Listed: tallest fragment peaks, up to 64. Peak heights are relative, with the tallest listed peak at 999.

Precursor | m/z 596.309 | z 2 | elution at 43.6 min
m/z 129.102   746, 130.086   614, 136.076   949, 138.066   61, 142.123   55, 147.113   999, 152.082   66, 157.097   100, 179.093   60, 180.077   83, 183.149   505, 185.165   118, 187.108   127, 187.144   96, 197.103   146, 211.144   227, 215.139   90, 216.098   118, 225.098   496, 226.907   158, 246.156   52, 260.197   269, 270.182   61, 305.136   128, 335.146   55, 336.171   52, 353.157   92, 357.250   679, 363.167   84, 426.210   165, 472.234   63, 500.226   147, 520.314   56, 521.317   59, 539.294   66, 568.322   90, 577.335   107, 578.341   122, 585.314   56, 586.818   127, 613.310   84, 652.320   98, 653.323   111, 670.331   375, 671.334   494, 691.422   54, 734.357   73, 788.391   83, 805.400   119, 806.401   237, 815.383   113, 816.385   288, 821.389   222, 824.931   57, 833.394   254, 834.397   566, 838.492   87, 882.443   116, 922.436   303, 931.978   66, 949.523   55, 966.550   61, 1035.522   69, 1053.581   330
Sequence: GVITSTQ(+0.98)EDLK (95%)
Elemental formula: C50H86N12O21; Monoisotopic mass: 1190.6030 Da; Matched intensity: 27%; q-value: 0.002; Order not fixed by the main ion series: G1-V2, T6-D9
Fragment assignments:
y1	147.113
y2	260.197
y6	734.357
y7	821.389
y8	922.436
y9	1035.522
b2	157.097
b3	270.182
y1-NH3	130.086
a2	129.102

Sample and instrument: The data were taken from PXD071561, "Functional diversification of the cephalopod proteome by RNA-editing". Origin (species): Doryteuthis pealeii. Peptides were produced with trypsin as the protease. Peptides were fragmented with HCD and the spectra were recorded on Orbitrap Exploris 480.